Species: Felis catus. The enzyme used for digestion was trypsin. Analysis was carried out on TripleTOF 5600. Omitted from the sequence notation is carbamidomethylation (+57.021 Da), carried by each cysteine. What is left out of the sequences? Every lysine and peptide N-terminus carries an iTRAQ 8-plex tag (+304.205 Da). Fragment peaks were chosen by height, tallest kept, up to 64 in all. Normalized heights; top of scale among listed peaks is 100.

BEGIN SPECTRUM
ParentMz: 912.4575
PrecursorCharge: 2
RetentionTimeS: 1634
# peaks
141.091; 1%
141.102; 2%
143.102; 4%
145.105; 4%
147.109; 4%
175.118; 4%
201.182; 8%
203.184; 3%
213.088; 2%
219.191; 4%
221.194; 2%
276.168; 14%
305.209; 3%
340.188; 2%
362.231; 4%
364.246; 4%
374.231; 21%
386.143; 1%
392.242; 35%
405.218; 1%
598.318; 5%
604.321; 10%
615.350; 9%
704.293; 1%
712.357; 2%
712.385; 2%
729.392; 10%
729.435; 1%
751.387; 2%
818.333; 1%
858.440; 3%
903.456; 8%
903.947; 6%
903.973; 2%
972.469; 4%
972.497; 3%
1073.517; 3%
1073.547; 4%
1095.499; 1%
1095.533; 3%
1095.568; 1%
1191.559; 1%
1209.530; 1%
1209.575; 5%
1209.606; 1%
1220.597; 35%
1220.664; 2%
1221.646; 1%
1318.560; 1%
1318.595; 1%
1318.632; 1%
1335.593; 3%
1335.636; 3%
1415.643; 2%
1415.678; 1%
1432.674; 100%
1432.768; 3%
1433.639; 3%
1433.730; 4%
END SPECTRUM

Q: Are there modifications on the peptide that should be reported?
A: Nope.

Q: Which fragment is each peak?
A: y1 = 175.12 | y2 = 276.17 | y5 = 615.35 | y6 = 729.39 | y7 = 858.44 | y8 = 972.47 | y9 = 1073.52 | y10 = 1220.60 | y11 = 1335.64 | y12 = 1432.67 | b1 = 392.24 | b3 = 604.32 | b4 = 751.39 | b7 = 1095.53 | b8 = 1209.58 | y5-NH3 = 598.32 | y6-NH3 = 712.36 | y11-NH3 = 1318.60 | y12-NH3 = 1415.64 | b8-H2O = 1191.56 | a1 = 364.25 | precursor-H2O²⁺ = 903.46 | precursor-NH3²⁺ = 903.95 | internal PD = 213.09 | internal PLE = 340.19 | internal PDFTNE = 704.29

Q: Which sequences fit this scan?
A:
1. SPDFTNENPLETR - 99%

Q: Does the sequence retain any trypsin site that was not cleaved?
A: There are none.